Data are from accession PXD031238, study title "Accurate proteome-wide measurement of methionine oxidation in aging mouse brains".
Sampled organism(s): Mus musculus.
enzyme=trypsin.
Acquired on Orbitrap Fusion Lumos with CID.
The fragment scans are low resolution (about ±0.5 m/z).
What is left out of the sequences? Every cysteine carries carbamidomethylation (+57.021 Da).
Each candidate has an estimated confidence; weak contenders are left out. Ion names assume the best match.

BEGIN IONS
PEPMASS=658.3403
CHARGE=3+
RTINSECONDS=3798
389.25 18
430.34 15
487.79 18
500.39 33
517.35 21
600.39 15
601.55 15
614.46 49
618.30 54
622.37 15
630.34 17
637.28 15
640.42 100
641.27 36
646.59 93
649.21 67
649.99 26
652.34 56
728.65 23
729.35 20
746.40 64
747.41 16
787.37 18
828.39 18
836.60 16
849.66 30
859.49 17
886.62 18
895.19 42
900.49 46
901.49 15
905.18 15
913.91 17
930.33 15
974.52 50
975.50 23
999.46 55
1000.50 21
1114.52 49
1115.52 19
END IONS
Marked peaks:
  389.25 y3
  517.35 y4
  618.30 y5
  746.40 y6
  859.49 y7
  430.34 y7 2+
  974.52 y8
  487.79 y8 2+
  787.37 b8
  900.49 b9
  999.46 b10
  500.39 b10 2+
  1114.52 b11
  614.46 b12 2+
  849.66 b16 2+
  913.91 b17 2+
  600.39 y5-H2O
  836.60 y15-H2O 2+
  905.18 b17-H2O 2+
  729.35 y6-NH3 or b14 2+
  652.34 precursor-H2O 3+
  747.41 y6 iso1
  901.49 b9 iso1
  975.50 y8 iso1
  1000.50 b10 iso1
  1115.52 b11 iso1
Peptide matches:
- GPETSSLDLVDIQTQLEK (good)
Modified residues: none | Molecular formula: C84H141N21O33 | Theoretical neutral mass: 1972.0001 Da | Precursor mass error: -0.5 ppm | Intensity explained: 61% | Bonds covered: 10 of 17 | From protein: PEX5-related protein (Pex5l, D3YYH0) | Species: Mus musculus | Precursor neutral mass: 1971.999 Da | Residues whose order the peaks leave open: G1-D8